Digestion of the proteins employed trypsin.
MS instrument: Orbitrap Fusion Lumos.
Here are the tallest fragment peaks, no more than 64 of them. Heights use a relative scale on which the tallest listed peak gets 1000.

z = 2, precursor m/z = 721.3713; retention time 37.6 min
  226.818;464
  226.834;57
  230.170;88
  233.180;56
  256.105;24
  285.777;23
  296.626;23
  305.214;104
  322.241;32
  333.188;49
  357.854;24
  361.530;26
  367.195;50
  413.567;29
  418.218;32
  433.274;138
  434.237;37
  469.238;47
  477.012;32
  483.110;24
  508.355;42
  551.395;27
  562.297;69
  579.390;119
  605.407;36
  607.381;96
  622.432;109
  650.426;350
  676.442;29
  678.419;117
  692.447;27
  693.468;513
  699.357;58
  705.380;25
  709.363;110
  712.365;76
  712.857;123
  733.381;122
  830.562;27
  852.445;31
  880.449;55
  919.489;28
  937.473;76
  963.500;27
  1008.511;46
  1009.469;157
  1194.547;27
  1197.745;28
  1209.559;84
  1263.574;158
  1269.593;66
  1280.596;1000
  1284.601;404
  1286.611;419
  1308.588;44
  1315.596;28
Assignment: (+304.21)-QGNEFGATTGR - 99%
Theoretical neutral mass: 1440.7282 Da | Share of listed intensity explained: 19% | Backbone bonds with an ion: 6 of 10 | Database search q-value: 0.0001 | Neutral mass: 1440.728 Da | Order not fixed by the main ion series: G2-E4, T9-R11
Peak identities:
ion	m/z
intact tag	305.21
y3	333.19
b1	433.27
y4	434.24
y6	562.30
y7	709.36
p-H2O++	712.37
p-NH3++	712.86
b4	733.38
b5	880.45
b6	937.47
b7	1008.51
y10	1009.47